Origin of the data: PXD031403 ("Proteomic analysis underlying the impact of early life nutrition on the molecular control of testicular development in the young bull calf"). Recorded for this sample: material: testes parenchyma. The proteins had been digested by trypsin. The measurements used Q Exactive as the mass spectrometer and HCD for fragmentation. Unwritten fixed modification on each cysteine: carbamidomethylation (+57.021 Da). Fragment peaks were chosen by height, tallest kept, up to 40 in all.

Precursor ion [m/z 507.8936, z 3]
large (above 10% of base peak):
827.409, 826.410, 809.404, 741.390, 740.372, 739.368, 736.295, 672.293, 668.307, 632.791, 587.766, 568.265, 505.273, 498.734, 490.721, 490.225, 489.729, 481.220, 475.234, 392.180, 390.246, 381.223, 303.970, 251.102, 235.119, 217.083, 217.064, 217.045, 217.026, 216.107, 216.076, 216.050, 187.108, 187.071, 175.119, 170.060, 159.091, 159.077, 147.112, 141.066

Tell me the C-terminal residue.
K (lysine).

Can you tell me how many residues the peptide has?
It has 14 residues.

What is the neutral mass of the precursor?
Evaluating 3 × (m/z − 1.00728) gives 1520.659 Da.

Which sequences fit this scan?
ADAEGESDLEN(deam)SRK
Est. probability: 0.99

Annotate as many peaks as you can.
147.11 is y1+, 568.27 is y10++, 187.07 is b2+, 668.31 is y12++, 390.25 is y3+, 475.23 is y8++, 505.27 is y4+, 159.08 is a2+, 632.79 is y11++